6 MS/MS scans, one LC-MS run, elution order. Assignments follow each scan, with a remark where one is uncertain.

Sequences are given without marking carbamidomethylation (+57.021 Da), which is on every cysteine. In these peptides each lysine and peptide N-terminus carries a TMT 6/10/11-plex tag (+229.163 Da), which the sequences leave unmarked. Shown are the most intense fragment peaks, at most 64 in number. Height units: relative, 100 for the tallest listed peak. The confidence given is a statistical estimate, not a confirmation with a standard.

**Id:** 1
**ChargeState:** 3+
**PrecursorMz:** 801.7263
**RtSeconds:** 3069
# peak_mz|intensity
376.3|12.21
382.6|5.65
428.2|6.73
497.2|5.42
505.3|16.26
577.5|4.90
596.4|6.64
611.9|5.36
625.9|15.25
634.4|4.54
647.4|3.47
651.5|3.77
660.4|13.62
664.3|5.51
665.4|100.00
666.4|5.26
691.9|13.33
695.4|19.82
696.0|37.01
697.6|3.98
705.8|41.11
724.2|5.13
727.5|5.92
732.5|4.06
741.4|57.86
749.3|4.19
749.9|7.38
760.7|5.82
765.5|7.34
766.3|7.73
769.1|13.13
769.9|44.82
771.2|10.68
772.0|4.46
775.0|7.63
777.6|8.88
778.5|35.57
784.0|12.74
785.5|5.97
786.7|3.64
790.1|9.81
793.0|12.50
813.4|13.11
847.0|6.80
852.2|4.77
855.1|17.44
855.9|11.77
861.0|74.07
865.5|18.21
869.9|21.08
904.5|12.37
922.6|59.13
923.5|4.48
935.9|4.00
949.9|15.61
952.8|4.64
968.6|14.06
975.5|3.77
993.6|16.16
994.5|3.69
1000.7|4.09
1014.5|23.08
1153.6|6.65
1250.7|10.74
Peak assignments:
- 376.3: y1
- 505.3: y2
- 577.5: y8++
- 596.4: b3
- 625.9: b9++
- 647.4: y3-H2O
- 665.4: y3
- 666.4: y3 M+1
- 695.4: b4
- 705.8: b10++
- 741.4: b11++
- 769.9: b12++
- 775.0: y12++
- 778.5: y4
- 813.4: b13++
- 855.1: y13++
- 861.0: b14-H2O++
- 865.5: y5
- 869.9: b14++
- 904.5: y14++
- 922.6: y6
- 923.5: y6 M+1
- 949.9: b15++
- 968.6: b6
- 975.5: y7-H2O
- 993.6: y7
- 994.5: y7 M+1
- 1014.5: b16++
- 1153.6: y8
- 1250.7: b9
Peptide: HTQVCIN[Ammonia-loss]GQCAGSICEK [60%] or HTQVCINGQ[Ammonia-loss]CAGSICEK [15%]

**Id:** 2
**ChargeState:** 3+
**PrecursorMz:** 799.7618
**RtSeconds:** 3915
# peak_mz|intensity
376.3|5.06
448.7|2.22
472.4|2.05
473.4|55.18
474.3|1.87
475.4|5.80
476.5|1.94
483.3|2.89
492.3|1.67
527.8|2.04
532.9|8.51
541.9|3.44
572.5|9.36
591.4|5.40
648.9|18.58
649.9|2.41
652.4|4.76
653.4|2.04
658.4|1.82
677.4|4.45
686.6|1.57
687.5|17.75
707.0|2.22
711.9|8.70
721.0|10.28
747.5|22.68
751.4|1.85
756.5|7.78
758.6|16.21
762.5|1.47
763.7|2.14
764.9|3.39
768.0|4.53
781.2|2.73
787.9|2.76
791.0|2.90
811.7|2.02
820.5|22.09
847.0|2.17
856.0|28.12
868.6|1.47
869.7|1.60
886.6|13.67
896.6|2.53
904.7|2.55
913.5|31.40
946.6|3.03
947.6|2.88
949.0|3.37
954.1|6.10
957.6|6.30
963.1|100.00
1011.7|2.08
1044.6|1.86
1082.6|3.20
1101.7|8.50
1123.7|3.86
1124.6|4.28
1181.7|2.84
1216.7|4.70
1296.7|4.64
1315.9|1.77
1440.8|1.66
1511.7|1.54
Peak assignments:
- 376.3: y1
- 448.7: b6++
- 472.4: b2
- 473.4: y2
- 474.3: y2 M+1
- 532.9: b8-H2O++
- 541.9: b8++
- 572.5: y3
- 648.9: b10++
- 677.4: b11++
- 687.5: y4
- 711.9: b12-H2O++
- 721.0: b12++
- 747.5: b13-H2O++
- 756.5: b13++
- 758.6: y5
- 820.5: b14++
- 847.0: b15-H2O++
- 856.0: b15++
- 886.6: y6
- 896.6: b6
- 913.5: b16++
- 954.1: b17-H2O++
- 957.6: y7
- 963.1: b17++
- 1044.6: y8
- 1082.6: b8
- 1101.7: y9
- 1181.7: b9
- 1216.7: y10
- 1296.7: b10
- 1315.9: y11
- 1440.8: b12
Peptide: ELHTADSVVN[Deamidated]GSAQADVPK [99%]
Calculated mass: 2396.2589 Da
Explained intensity: 84%
Residues the ladder does not order: E1-L2, H3-D6, S7-V8

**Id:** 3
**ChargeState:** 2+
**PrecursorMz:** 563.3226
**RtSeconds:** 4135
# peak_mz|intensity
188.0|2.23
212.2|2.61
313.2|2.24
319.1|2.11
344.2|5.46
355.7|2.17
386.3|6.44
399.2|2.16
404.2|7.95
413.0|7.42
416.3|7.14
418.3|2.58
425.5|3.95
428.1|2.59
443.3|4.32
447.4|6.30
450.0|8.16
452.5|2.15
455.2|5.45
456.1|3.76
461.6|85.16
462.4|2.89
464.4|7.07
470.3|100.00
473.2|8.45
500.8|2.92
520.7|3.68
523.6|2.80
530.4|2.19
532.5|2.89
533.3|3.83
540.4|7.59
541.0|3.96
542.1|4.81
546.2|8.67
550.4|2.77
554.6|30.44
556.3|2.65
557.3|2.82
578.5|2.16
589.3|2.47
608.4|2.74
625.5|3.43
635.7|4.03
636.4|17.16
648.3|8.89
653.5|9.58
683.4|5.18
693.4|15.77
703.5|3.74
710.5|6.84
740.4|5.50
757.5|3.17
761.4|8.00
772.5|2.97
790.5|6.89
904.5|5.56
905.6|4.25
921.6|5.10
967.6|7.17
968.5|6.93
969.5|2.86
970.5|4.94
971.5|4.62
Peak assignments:
- 319.1: y2
- 386.3: b1
- 399.2: y3-NH3
- 416.3: y3
- 443.3: b2
- 455.2: y4-H2O
- 461.6: b7++
- 473.2: y4
- 540.4: b3
- 554.6: parent-H2O++
- 625.5: a4
- 636.4: b4-NH3
- 653.5: b4
- 683.4: y6
- 693.4: b5-NH3
- 710.5: b5
- 740.4: y7
- 790.5: b6-NH3
- 904.5: b7-NH3
- 921.6: b7
Peptide: RGPLGPNW [99%]
Calculated mass: 1124.6294 Da
Explained intensity: 46%
Residues the ladder does not order: none

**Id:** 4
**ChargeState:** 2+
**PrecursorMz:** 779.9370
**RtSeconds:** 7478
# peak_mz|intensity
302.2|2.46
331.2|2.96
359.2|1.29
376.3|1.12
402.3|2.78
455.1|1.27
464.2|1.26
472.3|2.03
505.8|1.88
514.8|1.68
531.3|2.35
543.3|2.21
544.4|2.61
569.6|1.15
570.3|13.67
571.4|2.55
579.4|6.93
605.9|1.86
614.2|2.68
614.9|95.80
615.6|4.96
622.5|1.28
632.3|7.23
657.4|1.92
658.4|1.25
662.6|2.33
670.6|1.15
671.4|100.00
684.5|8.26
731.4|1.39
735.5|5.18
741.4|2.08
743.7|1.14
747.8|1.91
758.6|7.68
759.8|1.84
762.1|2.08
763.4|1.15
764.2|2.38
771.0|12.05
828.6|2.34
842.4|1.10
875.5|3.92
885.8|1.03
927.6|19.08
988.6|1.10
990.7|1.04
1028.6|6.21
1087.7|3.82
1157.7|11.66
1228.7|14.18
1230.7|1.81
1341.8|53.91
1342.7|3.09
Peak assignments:
- 331.2: y3
- 402.3: y4
- 531.3: y5
- 543.3: a3
- 571.4: b3
- 632.3: y6
- 684.5: b4
- 741.4: b5
- 771.0: parent-H2O++
- 828.6: b6
- 875.5: y9
- 927.6: b7
- 1028.6: b8
- 1157.7: b9
- 1228.7: b10
- 1341.8: b11
- 1342.7: b11 M+1
Peptide: VNQIGSVTEAIQA [99%]
Calculated mass: 1557.8565 Da
Explained intensity: 35%
Residues the ladder does not order: V1-Q3, Q12-A13

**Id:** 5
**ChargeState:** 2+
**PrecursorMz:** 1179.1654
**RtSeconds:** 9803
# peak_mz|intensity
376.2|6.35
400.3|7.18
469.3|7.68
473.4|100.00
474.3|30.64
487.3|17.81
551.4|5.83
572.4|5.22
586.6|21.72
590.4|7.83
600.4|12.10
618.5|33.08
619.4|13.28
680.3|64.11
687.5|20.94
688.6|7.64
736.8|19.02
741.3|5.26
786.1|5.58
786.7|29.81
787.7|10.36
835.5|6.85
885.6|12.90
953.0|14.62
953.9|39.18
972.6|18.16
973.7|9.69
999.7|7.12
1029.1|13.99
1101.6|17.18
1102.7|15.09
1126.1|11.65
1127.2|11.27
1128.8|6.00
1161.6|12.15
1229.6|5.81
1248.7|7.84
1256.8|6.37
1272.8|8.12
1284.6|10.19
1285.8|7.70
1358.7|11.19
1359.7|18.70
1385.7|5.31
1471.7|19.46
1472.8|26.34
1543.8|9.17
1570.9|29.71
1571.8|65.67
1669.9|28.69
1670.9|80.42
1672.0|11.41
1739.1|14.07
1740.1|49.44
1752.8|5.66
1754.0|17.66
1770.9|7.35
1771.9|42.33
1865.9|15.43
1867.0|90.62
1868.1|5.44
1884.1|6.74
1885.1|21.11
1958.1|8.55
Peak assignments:
- 376.2: y1
- 400.3: b2
- 469.3: b3-H2O
- 473.4: y2
- 474.3: y2 M+1
- 487.3: b3
- 586.6: y3
- 590.4: a4
- 600.4: b4-H2O
- 618.5: b4
- 619.4: b4 M+1
- 687.5: y4
- 688.6: y4 M+1
- 786.7: y5
- 787.7: y5 M+1
- 885.6: y6
- 972.6: b7
- 973.7: b7 M+1
- 1101.6: b8
- 1102.7: b8 M+1
- 1229.6: b9
- 1358.7: b10
- 1471.7: b11
- 1570.9: b12
- 1669.9: b13
- 1739.1: y13
- 1754.0: b14-NH3
- 1770.9: b14
- 1867.0: b15-NH3
- 1868.1: b15-NH3 M+1
- 1884.1: b15
Peptide: VASMPQEEQELVVTIPK via the M+1 peak [98%]
Calculated mass: 2355.3125 Da
Explained intensity: 50%
Residues the ladder does not order: V1-A2, P5-E7

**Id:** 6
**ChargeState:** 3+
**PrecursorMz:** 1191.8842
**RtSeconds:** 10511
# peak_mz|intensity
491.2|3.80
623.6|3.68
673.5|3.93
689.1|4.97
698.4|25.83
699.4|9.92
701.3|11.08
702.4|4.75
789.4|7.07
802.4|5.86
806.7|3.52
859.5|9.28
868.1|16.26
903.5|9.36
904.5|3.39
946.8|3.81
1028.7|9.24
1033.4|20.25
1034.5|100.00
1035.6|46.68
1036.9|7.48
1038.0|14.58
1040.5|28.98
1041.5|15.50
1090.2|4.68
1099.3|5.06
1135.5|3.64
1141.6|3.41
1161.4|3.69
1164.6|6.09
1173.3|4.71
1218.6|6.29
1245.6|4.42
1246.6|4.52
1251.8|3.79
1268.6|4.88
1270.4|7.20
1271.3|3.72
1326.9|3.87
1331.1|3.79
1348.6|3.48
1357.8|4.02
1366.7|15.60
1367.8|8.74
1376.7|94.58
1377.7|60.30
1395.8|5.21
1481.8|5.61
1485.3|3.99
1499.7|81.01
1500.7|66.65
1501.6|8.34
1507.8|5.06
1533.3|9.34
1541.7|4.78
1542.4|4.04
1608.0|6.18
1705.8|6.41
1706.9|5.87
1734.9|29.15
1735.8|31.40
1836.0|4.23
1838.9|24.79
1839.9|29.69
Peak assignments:
- 491.2: y4
- 802.4: y7
- 859.5: y8
- 1033.4: y10
- 1038.0: b21++
- 1218.6: y13
- 1246.6: b11
- 1481.8: y16-H2O
- 1499.7: y16
- 1500.7: y16 M+1
- 1533.3: b33-H2O++
- 1542.4: b33++
- 1838.9: y21
- 1839.9: y21 M+1
Peptide: LYQS[Dehydrated]AGGM[Oxidation]PGGMPGGFPGGGAPPSGGASSGPTIEEVD [35%]

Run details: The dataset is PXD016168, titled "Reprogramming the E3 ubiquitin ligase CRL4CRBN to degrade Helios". The sample comes from Homo sapiens. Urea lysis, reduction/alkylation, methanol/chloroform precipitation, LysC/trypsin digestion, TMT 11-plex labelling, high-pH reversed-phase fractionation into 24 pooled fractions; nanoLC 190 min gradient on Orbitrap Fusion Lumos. Conditions of this sample: run type: fraction series; strain: Jurkat; material: cells; health: T-cell acute lymphoblastic leukemia cell line; time: 4 hours; tmt channels: vehicle (DMSO) x3, ALV1 1 µM, ALV2 1 µM; fraction: 8. Cleaved with trypsin. MS2 spectra: CID, acquired on Orbitrap Fusion Lumos. Fragment tolerance: 0.5 m/z.